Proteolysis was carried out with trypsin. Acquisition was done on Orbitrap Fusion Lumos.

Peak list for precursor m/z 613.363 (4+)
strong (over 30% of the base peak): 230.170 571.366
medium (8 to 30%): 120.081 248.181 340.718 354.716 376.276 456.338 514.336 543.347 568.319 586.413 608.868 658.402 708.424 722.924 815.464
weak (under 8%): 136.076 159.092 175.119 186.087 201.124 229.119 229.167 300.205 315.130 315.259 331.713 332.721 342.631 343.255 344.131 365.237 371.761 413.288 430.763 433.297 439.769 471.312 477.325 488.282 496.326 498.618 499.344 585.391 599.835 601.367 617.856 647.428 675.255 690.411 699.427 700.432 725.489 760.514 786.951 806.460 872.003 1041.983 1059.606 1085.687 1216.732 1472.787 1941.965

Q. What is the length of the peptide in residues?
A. It contains 17 residues.

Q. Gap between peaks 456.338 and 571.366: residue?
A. Spacing 115.028 -> aspartate (D), residue mass 115.027.

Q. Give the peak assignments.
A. 376.276 y1, 586.413 y3, 371.761 y4^2+, 1085.687 y7, 543.347 y7^2+, 1216.732 y8, 608.868 y8^2+, 658.402 y9^2+, 722.924 y10^2+, 786.951 y11^2+, 815.464 y12^2+, 872.003 y13^2+, 343.255 b1, 456.338 b2, 571.366 b3, 708.424 b4, 354.716 b4^2+, 439.769 b6^2+, 568.319 b8^2+, 617.856 b9^2+, 725.489 y4-NH3, 806.460 y12-H2O^2+, 690.411 b4-H2O, 430.763 b6-H2O^2+, 315.259 a1, 186.087 internal GQ, 201.124 internal LD-CO, 229.119 internal LD, 315.130 internal GQE, 230.170 tag ion

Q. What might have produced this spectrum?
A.
* (+229.16)-ILDHLGQEVMTLERPLK(+229.16), probability 0.99

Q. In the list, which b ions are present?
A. b1, b2, b3, b4, b6, b8 and b9.